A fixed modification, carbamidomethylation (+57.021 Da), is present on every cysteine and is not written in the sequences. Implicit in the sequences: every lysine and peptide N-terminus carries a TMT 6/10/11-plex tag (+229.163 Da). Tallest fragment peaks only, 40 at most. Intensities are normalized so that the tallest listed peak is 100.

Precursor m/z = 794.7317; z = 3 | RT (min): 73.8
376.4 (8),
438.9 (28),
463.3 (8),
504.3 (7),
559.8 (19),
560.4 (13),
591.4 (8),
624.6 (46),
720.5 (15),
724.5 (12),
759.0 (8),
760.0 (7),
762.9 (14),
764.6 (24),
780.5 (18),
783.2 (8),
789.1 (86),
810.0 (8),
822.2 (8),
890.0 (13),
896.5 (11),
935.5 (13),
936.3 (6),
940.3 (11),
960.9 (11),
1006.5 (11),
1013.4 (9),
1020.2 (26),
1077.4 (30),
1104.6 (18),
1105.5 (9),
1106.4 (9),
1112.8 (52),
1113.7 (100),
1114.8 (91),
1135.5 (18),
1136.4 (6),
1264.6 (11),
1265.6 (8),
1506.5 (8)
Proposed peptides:
* NCTCGLAEELEREQSK (prob. 99%)
Calculated monoisotopic mass: 2381.1721 Da | Error: +0.5 ppm | Matched intensity: 44% | Source protein: Anamorsin (Ciapin1, Q8WTY4) | Position in protein: 246-261 | Taxon: Mus musculus
Matched peaks: 789.1 precursor-H2O+++ | 624.6 y8++ | 438.9 y5++ | 1020.2 y15++ | 1135.5 b8 | 720.5 y4 | 935.5 b6 | 724.5 y10++ | 896.5 b13++ | 940.3 y14++ | 960.9 b14++ | 1006.5 b7 | 1264.6 b9 | 463.3 y2 | 1265.6 b9 M+1 | 591.4 y3 | 822.2 b5 | 376.4 y1 | 504.3 b2 | 936.3 b6 M+1 | 1136.4 b8 M+1

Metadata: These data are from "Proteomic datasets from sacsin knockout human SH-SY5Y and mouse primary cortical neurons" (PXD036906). Source species: Mus musculus. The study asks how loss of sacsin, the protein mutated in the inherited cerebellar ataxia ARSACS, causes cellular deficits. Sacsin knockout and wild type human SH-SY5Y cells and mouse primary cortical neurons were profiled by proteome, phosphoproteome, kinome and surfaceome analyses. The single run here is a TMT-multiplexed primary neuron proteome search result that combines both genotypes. enzyme=trypsin. The fragments were produced by CID. MS2 resolution: low (0.5 m/z tolerance).